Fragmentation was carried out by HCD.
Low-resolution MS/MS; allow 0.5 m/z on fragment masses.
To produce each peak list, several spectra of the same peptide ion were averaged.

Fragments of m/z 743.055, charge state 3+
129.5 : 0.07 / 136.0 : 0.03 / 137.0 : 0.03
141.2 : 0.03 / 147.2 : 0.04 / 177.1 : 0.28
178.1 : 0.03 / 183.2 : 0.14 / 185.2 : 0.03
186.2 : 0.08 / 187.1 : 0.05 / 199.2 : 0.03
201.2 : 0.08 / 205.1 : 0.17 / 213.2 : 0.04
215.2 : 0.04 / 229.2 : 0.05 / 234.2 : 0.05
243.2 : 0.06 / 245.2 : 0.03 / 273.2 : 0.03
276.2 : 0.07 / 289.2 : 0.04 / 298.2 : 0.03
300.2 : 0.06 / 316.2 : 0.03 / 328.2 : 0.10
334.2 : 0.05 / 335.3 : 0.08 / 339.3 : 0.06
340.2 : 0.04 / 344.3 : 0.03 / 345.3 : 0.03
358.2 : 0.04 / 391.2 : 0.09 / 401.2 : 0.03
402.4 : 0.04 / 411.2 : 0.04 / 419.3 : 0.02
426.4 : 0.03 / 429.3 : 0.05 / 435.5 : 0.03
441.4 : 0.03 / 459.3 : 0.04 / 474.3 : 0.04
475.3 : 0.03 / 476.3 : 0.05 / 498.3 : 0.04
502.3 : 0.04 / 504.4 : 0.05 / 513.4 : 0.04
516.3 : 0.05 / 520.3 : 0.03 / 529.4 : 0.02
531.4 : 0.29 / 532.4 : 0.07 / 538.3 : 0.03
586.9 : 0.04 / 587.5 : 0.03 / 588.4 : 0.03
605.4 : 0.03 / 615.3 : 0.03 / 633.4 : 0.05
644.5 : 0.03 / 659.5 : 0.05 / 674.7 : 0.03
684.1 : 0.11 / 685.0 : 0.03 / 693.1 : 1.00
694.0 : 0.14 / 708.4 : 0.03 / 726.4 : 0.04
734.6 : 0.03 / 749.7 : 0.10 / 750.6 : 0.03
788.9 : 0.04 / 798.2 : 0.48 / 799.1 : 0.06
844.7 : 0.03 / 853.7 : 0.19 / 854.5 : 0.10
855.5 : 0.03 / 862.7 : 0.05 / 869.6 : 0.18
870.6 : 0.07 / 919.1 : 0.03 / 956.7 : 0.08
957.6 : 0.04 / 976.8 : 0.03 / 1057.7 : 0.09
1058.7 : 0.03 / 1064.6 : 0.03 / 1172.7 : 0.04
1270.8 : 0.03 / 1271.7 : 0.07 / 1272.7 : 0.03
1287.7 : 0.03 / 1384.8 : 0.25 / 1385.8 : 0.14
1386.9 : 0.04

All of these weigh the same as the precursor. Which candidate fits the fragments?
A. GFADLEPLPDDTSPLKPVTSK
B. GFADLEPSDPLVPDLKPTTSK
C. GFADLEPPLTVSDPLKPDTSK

GFADLEPLPDDTSPLKPVTSK, labeled A.

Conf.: 0.99
Labelled peaks: 693.1 y13++ | 798.2 y15++ | 531.4 y5 | 177.1 a2 | 1384.8 y13 | 853.7 y16-H2O++ | 869.6 y8 | 205.1 b2 | 1385.8 y13 isotope | 684.1 y13-H2O++ | 749.7 y14++ | 391.2 b4 | 1057.7 y10 | 956.7 y9 | 335.3 y3 | 532.4 y5 isotope | 1271.7 b12 | 870.6 y8 isotope | 276.2 b3 | 633.4 b6 | 504.4 b5 | 862.7 y16++ | 659.5 y6 | 234.2 y2 | 1172.7 y11 | 147.2 y1 | 513.4 y5-H2O | 586.9 y11++ | 957.6 y9 isotope | 919.1 y17++ | 1272.7 b12 isotope | 1287.7 y12 | 1058.7 y10 isotope | 615.3 b6-H2O | 644.5 y12++ | 976.8 y18++ | 529.4 y10++